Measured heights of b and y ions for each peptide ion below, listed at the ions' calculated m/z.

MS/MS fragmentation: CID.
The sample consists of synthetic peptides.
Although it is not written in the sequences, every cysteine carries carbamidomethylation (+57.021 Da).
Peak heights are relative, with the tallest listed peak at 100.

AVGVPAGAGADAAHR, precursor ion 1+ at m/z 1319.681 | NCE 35
* 383.215:1 y3
* 424.255:1 b5
* 454.252:87 y4
* 495.293:1 b6
* 552.314:4 b7
* 569.279:4 y5
* 623.351:2 b8
* 640.316:2 y6
* 680.373:4 b9
* 697.338:4 y7
* 751.410:2 b10
* 768.375:5 y8
* 825.396:9 y9
* 866.437:4 b11
* 896.433:2 y10
* 937.474:3 b12
* 993.486:24 y11
* 1008.511:9 b13
* 1092.554:8 y12
* 1145.570:100 b14
* 1149.576:21 y13
* 1248.644:3 y14

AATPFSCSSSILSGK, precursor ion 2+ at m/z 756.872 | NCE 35
* 244.129:4 b3
* 291.166:3 y3
* 341.182:1 b4
* 346.203:1 y7²⁺
* 404.250:3 y4
* 469.734:1 y9²⁺
* 488.250:1 b5
* 513.250:1 y10²⁺
* 517.334:3 y5
* 575.282:1 b6
* 604.366:1 y6
* 635.311:100 y12²⁺
* 685.835:32 y13²⁺
* 691.398:3 y7
* 721.353:1 y14²⁺
* 735.313:2 b7
* 778.430:3 y8
* 822.345:1 b8
* 909.377:1 b9
* 938.461:5 y9
* 996.409:1 b10
* 1025.493:6 y10
* 1109.493:2 b11
* 1172.562:1 y11
* 1222.577:3 b12
* 1269.614:18 y12
* 1309.609:1 b13
* 1366.631:1 b14
* 1370.662:1 y13

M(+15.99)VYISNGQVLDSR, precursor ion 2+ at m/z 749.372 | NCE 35
* 247.111:13 b2
* 262.151:15 y2
* 359.198:1 y6²⁺
* 377.178:17 y3
* 410.174:44 b3
* 488.246:1 y9²⁺
* 490.262:26 y4
* 523.258:24 b4
* 544.788:1 y10²⁺
* 589.330:16 y5
* 610.291:9 b5
* 626.320:15 y11²⁺
* 675.854:3 y12²⁺
* 717.389:29 y6
* 724.333:5 b6
* 774.410:22 y7
* 781.355:3 b7
* 888.453:23 y8
* 909.413:6 b8
* 975.485:100 y9
* 1008.482:14 b9
* 1088.569:53 y10
* 1121.566:11 b10
* 1236.593:15 b11
* 1251.633:50 y11
* 1350.701:4 y12

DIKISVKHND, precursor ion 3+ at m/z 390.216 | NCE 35
* 134.045:5 y1
* 179.110:1 b3²⁺
* 229.118:10 b2
* 248.088:14 y2
* 257.124:3 y4²⁺
* 279.168:2 b5²⁺
* 306.659:4 y5²⁺
* 350.175:6 y6²⁺
* 357.213:2 b3
* 406.717:27 y7²⁺
* 461.279:21 b8²⁺
* 470.764:100 y8²⁺
* 513.242:8 y4
* 518.301:24 b9²⁺
* 527.306:24 y9²⁺
* 557.329:6 b5
* 612.310:2 y5
* 656.398:1 b6
* 699.342:4 y6
* 784.493:2 b7
* 812.426:3 y7

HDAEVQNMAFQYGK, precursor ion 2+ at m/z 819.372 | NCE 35
* 253.093:28 b2
* 324.130:8 b3
* 367.198:36 y3
* 397.675:3 b7²⁺
* 453.173:39 b4
* 463.195:6 b8²⁺
* 495.256:21 y4
* 498.714:5 b9²⁺
* 552.241:50 b5
* 572.248:4 b10²⁺
* 593.290:1 y10²⁺
* 636.277:4 b11²⁺
* 642.325:46 y5
* 680.300:38 b6
* 693.330:1 y12²⁺
* 713.362:60 y6
* 717.809:9 b12²⁺
* 746.320:5 b13²⁺
* 750.843:3 y13²⁺
* 794.343:27 b7
* 844.402:27 y7
* 925.383:45 b8
* 958.445:63 y8
* 996.420:61 b9
* 1086.504:80 y9
* 1143.489:49 b10
* 1185.572:77 y10
* 1271.547:61 b11
* 1314.615:41 y11
* 1385.652:100 y12
* 1434.611:35 b12
* 1491.632:15 b13
* 1500.679:36 y13

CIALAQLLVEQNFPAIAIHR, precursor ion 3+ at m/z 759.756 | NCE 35
* 213.135:1 y3²⁺
* 274.122:5 b2
* 305.195:1 y5²⁺
* 312.178:1 y2
* 345.159:8 b3
* 389.240:2 y7²⁺
* 425.262:3 y3
* 458.243:3 b4
* 462.774:1 y8²⁺
* 496.299:4 y4
* 529.280:2 b5
* 583.825:2 y10²⁺
* 609.383:2 y5
* 648.346:6 y11²⁺
* 657.339:3 b6
* 680.420:2 y6
* 697.881:11 y12²⁺
* 770.423:2 b7
* 777.473:11 y7
* 810.965:7 y14²⁺
* 874.994:10 y15²⁺
* 883.507:2 b8
* 910.513:38 y16²⁺
* 924.541:3 y8
* 967.055:24 y17²⁺
* 982.575:3 b9
* 1002.573:100 y18²⁺
* 1038.584:2 y9
* 1059.115:2 y19²⁺
* 1111.618:1 b10
* 1166.643:1 y10
* 1239.677:1 b11
* 1295.686:1 y11
* 1353.719:1 b12
* 1394.754:1 y12
* 1500.788:1 b13

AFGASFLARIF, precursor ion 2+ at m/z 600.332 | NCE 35
* 219.113:7 b2
* 276.134:15 b3
* 279.170:14 y2
* 310.200:1 y5²⁺
* 347.171:11 b4
* 427.250:2 y7²⁺
* 434.203:17 b5
* 435.271:37 y3
* 461.251:49 b9²⁺
* 462.769:1 y8²⁺
* 491.279:14 y9²⁺
* 506.309:57 y4
* 517.793:97 b10²⁺
* 564.814:12 y10²⁺
* 581.272:32 b6
* 619.393:100 y5
* 694.356:24 b7
* 765.393:13 b8
* 766.461:64 y6
* 853.493:46 y7
* 921.494:43 b9
* 924.530:9 y8
* 981.552:30 y9
* 1034.578:24 b10
* 1128.620:1 y10

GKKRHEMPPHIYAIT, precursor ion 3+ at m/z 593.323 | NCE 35
* 186.124:1 b2
* 233.150:2 y2
* 304.187:1 y3
* 304.193:1 b5²⁺
* 314.219:1 b3
* 359.200:1 y6²⁺
* 368.714:1 b6²⁺
* 434.235:8 b7²⁺
* 456.253:2 y8²⁺
* 467.250:2 y4
* 470.320:1 b4
* 521.773:2 y9²⁺
* 531.287:3 b9²⁺
* 580.334:2 y5
* 586.294:1 y10²⁺
* 599.817:7 b10²⁺
* 607.379:1 b5
* 654.824:1 y11²⁺
* 656.359:15 b11²⁺
* 717.393:1 y6
* 732.874:1 y12²⁺
* 736.421:1 b6
* 737.890:18 b12²⁺
* 773.409:77 b13²⁺
* 796.922:4 y13²⁺
* 814.446:1 y7
* 829.951:100 b14²⁺
* 867.462:1 b7
* 911.499:3 y8
* 964.515:1 b8
* 1042.539:1 y9
* 1061.567:1 b9
* 1171.582:1 y10
* 1198.626:1 b10

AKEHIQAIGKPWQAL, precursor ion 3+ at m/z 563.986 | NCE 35
* 165.095:1 b3²⁺
* 200.139:3 b2
* 203.139:12 y2
* 233.624:1 b4²⁺
* 290.166:2 b5²⁺
* 329.182:4 b3
* 331.198:4 y3
* 354.195:11 b6²⁺
* 389.714:23 b7²⁺
* 400.227:3 y7²⁺
* 446.256:52 b8²⁺
* 456.769:8 y8²⁺
* 466.241:11 b4
* 492.287:9 y9²⁺
* 517.277:6 y4
* 579.325:16 b5
* 587.341:3 b11²⁺
* 614.330:8 y5
* 680.380:20 b12²⁺
* 681.388:10 y12²⁺
* 707.383:16 b6
* 742.425:4 y6
* 744.410:100 b13²⁺
* 778.421:13 b7
* 779.928:66 b14²⁺
* 799.446:44 y7
* 891.505:12 b8
* 912.530:11 y8
* 948.526:3 b9
* 983.567:8 y9
* 1076.621:1 b10
* 1111.626:1 y10

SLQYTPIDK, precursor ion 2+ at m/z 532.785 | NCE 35
* 201.123:20 b2
* 236.642:1 y4²⁺
* 262.140:3 y2
* 287.166:1 y5²⁺
* 329.182:14 b3
* 368.697:1 y6²⁺
* 375.224:1 y3
* 432.727:100 y7²⁺
* 472.277:25 y4
* 489.269:3 y8²⁺
* 492.245:14 b4
* 573.324:24 y5
* 593.293:11 b5
* 690.346:1 b6
* 736.388:66 y6
* 803.430:3 b7
* 864.446:47 y7
* 918.457:3 b8
* 977.530:1 y8

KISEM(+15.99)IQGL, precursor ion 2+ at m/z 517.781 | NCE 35
* 189.123:36 y2
* 242.186:9 b2
* 303.152:1 b5²⁺
* 317.182:17 y3
* 329.218:5 b3
* 359.694:3 b6²⁺
* 423.723:13 b7²⁺
* 430.266:9 y4
* 452.234:28 b8²⁺
* 458.261:12 b4
* 577.301:8 y5
* 605.296:13 b5
* 706.344:4 y6
* 718.380:43 b6
* 793.376:12 y7
* 846.439:100 b7
* 903.460:15 b8
* 906.460:1 y8